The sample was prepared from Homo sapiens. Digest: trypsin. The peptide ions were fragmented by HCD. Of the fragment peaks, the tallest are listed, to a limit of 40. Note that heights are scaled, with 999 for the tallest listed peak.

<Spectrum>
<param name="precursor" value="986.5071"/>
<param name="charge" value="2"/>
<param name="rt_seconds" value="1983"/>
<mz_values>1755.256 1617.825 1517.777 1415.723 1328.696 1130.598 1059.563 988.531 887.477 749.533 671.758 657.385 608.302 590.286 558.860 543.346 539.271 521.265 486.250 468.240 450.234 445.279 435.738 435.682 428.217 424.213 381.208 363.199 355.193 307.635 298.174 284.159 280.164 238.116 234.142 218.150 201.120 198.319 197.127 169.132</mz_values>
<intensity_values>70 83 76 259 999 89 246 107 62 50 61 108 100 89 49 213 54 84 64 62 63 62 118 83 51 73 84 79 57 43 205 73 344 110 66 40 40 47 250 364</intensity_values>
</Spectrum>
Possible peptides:
* ASPVTTSPTAATTQ(+0.98)NPVLSK: 0.90
* ASPVTTSPTAATTQN(+0.98)PVLSK: 0.05
The peaks do not settle the modification site.
Modifications: deamidation on Q14
Theoretical neutral mass: 1971.0161 Da
Share of listed intensity explained: 73%
Bonds covered: 10 of 19
Measured neutral mass: 1971.000 Da
Residues whose order the peaks leave open: A1-V4, P8-T9, T13-Q14, P16-L18, S19-K20
Explained peaks (first sequence): 169.13 (internal-PV-CO), 197.13 (internal-PV), 201.12 (internal-VT), 234.14 (y2+), 238.12 (b3-H2O+), 280.16 (internal-PVT-H2O), 284.16 (internal-SPV), 298.17 (internal-PVT), 355.19 (b4+), 486.25 (internal-PVTTS), 539.27 (b6-H2O+), 543.35 (y5+), 657.39 (y6+), 887.48 (y8+), 988.53 (y9+), 1059.56 (y10+), 1130.60 (y11+), 1328.70 (y13+), 1415.72 (y14+), 1617.83 (y16+)